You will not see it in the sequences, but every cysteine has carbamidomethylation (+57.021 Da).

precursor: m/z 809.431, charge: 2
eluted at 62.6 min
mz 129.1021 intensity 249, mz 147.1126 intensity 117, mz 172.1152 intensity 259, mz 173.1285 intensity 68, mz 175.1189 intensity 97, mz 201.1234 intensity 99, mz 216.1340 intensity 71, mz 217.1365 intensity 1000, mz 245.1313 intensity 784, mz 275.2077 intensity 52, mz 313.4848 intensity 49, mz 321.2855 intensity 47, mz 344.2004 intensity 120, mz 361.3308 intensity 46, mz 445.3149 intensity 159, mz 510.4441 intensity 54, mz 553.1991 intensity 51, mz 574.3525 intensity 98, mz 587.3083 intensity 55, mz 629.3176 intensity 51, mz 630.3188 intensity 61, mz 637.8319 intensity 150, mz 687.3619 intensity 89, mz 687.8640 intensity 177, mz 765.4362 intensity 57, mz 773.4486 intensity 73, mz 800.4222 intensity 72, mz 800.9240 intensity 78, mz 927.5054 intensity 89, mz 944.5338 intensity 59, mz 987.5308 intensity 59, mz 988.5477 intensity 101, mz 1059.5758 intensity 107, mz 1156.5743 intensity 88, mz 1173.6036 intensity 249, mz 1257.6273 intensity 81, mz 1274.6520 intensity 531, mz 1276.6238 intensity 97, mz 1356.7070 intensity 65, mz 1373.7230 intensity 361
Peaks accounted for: y1 147.1126; y2 275.2077; y4 445.3149; y5 574.3525; y8 944.5338; y9 1059.5758; y10 1173.6036; y10(2+) 587.3083; y11 1274.6520; y11(2+) 637.8319; y12 1373.7230; y12(2+) 687.3619; b2 245.1313; b3 344.2004; y1-18 129.1021; y8-17 927.5054; y10-17 1156.5743; y11-17 1257.6273; y11-17(2+) 629.3176; y12-17 1356.7070; a2 217.1365; prec-18(2+) 800.4222; prec-17(2+) 800.9240; internal VT-28 173.1285; internal VT 201.1234
Peptide: MIVTNDQELEGLKK (99%)
Elemental formula: C69H120N18O24S | Monoisotopic mass: 1616.8444 Da | Cleavages seen: 9 of 13 | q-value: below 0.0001 | Taxon: Bacillus atrophaeus | Order not fixed by the main ion series: M1-I2, Q7-L9, G11-L12

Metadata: organism=Bacillus atrophaeus ATCC 9372. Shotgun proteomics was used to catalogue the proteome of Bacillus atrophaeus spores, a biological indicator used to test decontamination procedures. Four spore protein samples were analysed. Conditions of this sample: strain: ATCC 9372; material: spores; extract: SDS-PAGE single band, trypsin digest. Protein digestion was performed with trypsin. The instrument used was Q Exactive HF.